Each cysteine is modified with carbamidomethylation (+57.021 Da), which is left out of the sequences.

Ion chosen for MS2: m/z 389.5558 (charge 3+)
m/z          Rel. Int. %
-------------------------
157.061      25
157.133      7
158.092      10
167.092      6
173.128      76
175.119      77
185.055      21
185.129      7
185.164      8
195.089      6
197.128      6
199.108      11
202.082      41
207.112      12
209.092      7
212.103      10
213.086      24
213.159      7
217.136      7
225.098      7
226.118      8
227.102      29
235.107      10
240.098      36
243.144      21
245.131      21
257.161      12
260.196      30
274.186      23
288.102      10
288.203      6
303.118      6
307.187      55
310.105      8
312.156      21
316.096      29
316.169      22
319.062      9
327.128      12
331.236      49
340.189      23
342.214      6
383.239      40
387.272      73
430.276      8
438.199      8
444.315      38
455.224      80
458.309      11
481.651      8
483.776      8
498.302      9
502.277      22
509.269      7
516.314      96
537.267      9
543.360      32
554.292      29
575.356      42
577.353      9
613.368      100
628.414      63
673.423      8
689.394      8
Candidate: KNPDVPELVR - near certain, 99%
Modified residues: none
Chemical formula: C51H87N15O16
Monoisotopic mass: 1165.6455 Da
Matched intensity: 44%
Protein's organism: Pseudomonas aeruginosa
Order taken from the database: K1-N2, P3-D4
Peaks accounted for:
ion	m/z
y1-NH3	158.092
y1	175.119
b2-NH3	226.118
b2	243.144
y2-NH3	257.161
y2	274.186
y5++	307.187
int PDV	312.156
int NPD	327.128
int PEL	340.189
y3	387.272
b4-NH3	438.199
b4	455.224
y4-H2O	498.302
y4	516.314
b5-NH3	537.267
b5	554.292
y5	613.368

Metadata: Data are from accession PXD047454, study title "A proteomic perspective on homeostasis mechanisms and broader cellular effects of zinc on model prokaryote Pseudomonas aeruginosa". Source organism: Pseudomonas aeruginosa PAO1. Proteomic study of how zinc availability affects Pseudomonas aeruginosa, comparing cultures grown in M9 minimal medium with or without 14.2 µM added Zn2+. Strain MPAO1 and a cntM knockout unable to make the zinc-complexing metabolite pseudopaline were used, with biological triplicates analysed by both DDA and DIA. Experimental condition: material: cells; medium: M9 minimal medium; time: 16 h (mid-log phase). Digestion enzyme: trypsin. Instrument used: Q Exactive.